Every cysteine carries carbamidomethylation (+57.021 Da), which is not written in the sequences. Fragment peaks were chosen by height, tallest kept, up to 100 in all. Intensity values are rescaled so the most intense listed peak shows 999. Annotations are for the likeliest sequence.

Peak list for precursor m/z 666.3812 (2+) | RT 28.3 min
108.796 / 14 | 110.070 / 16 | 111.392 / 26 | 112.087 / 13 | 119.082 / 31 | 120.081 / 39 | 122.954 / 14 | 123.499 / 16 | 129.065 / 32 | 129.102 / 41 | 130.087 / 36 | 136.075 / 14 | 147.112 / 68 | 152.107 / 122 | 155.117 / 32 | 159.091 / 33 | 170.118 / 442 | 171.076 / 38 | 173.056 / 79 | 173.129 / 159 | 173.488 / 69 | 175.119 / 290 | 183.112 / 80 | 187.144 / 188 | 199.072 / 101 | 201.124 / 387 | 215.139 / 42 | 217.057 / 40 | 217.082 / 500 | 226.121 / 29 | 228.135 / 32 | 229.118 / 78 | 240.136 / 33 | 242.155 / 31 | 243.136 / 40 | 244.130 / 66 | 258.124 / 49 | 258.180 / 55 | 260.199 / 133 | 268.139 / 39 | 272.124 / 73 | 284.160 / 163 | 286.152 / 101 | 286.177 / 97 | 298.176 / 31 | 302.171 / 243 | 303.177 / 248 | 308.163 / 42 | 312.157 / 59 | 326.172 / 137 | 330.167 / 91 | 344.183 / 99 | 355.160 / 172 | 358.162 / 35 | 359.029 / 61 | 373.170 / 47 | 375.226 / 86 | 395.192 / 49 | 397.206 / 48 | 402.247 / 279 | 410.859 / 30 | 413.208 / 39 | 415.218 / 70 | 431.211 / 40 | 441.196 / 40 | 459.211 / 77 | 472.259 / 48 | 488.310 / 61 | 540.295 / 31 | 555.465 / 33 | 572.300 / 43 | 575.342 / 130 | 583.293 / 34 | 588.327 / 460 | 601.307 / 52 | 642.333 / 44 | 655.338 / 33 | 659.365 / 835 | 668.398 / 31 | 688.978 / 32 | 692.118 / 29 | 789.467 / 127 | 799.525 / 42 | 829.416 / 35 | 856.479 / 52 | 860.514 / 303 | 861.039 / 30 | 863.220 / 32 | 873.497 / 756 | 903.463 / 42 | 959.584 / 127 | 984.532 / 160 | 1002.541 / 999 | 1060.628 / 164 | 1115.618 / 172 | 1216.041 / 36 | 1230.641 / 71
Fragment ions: 147.11: y1 | 260.20: y2 | 375.23: y3 | 488.31: y4 | 575.34: y5 | 789.47: y6 | 860.51: y7 | 959.58: y8 | 1060.63: y9 | 173.06: b2 | 272.12: b3 | 373.17: b4 | 129.10: y1-18 | 130.09: y1-17 | 355.16: b4-18 | 244.13: a3
Best hit: DGVTVAK[+86.0368]SIDLK (90%)
Mods: hydroxyisobutyrylation on K7
Matched intensity: 16%
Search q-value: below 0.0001
Protein: 60 kDa heat shock protein, mitochondrial (Hspd1, P63038)
Protein positions: 76-87
Protein's organism: Mus musculus
Order not fixed by the main ion series: D1-G2

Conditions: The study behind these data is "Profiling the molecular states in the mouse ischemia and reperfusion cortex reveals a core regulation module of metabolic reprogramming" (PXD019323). This one is from Mus musculus. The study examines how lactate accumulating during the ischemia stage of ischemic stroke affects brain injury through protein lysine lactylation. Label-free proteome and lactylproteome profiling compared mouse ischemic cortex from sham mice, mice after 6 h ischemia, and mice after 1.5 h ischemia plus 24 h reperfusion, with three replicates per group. The sample was digested using trypsin. Instrument used: Q Exactive Plus. Fragmentation used: HCD.